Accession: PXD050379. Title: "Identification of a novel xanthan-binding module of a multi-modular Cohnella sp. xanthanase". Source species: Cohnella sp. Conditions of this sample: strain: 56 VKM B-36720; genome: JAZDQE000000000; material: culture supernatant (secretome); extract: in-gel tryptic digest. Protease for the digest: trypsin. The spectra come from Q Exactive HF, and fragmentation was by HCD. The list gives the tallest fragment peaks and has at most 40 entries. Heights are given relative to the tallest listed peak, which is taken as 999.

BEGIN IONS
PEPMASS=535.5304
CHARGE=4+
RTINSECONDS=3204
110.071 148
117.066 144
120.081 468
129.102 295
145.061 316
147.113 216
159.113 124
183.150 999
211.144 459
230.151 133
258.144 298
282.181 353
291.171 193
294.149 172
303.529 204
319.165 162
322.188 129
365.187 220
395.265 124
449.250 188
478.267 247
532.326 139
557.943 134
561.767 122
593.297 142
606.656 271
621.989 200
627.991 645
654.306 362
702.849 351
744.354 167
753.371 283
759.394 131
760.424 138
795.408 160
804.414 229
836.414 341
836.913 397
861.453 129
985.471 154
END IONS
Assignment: SGLPIALHLDHGSTFDIAM(+15.99)K
Match probability: 99%
Also possible: n/a
PTMs: oxidation on M19 | Monoisotopic mass: 2138.0830 Da | Matched intensity: 71% | Backbone bonds with an ion: 11 of 19 | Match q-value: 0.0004 | Order not shown by the fragments: S1-G2, P4-I5, A6-L7, H8-D10, G12-F15
Assigned peaks: 110.071 immonium H | 117.066 a2+ | 120.081 immonium F | 129.102 y1-H2O+ | 145.061 b2+ | 147.113 y1+ | 183.150 internal-LP-CO | 211.144 internal-LP | 230.151 a3+ | 258.144 b3+ | 282.181 internal-PIA | 294.149 y2+ | 322.188 internal-ALH | 365.187 y3+ | 395.265 internal-LPIA | 478.267 y4+ | 532.326 internal-PIALH | 557.943 y15+++ | 561.767 y10++ | 593.297 y5+ | 627.991 y17+++ | 744.354 y13++ | 804.414 y15-CH4SO++ | 836.414 y15++ | 836.913 y15++ M+1 | 985.471 y9+